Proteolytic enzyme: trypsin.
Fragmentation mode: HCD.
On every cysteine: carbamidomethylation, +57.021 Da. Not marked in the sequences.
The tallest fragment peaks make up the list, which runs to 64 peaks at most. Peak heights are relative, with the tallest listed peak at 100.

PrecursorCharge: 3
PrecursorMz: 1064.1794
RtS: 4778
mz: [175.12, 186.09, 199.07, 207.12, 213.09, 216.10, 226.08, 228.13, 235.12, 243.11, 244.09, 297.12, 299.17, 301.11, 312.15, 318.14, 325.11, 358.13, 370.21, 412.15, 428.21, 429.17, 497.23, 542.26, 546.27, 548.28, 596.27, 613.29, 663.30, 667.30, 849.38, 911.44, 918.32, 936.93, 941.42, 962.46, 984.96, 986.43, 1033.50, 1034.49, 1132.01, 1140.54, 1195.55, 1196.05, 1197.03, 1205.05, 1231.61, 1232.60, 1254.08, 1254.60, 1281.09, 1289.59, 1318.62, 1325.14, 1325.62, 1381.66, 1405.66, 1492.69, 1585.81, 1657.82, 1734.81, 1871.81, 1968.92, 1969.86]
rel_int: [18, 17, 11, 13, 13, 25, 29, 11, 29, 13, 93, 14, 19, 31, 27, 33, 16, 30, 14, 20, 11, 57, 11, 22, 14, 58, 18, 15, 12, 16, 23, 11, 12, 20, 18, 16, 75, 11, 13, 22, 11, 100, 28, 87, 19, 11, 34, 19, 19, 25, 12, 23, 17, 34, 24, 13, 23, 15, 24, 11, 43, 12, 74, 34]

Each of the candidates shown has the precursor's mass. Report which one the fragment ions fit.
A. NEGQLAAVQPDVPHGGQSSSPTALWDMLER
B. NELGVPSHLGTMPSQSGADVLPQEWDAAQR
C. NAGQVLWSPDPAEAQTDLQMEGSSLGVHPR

A.

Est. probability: 0.99
Peak identities: 175.12 = y1; 186.09 = internal GQ; 207.12 = internal PH-CO; 213.09 = internal PD; 216.10 = a2; 226.08 = b2-H2O; 228.13 = internal VQ; 235.12 = internal PH; 243.11 = internal GGQ; 244.09 = b2; 299.17 = internal GQL; 301.11 = b3; 312.15 = internal PDV; 370.21 = internal GQLA; 412.15 = b4-NH3; 428.21 = internal EGQL; 429.17 = b4; 542.26 = b5; 546.27 = internal PDVPH; 548.28 = y4; 596.27 = b6-NH3; 613.29 = b6; 663.30 = y5; 667.30 = b7-NH3; 849.38 = y6; 936.93 = b19 2+; 962.46 = y7; 984.96 = y18 2+; 1033.50 = y8; 1034.49 = y19 2+; 1132.01 = y21-NH3 2+; 1140.54 = y21 2+; 1195.55 = y22-H2O 2+; 1196.05 = y22-NH3 2+; 1231.61 = y10; 1254.08 = y23 2+; 1281.09 = y24-NH3 2+; 1325.14 = y25 2+; 1381.66 = y26 2+; 1405.66 = y12; 1492.69 = y13; 1734.81 = y16; 1968.92 = y18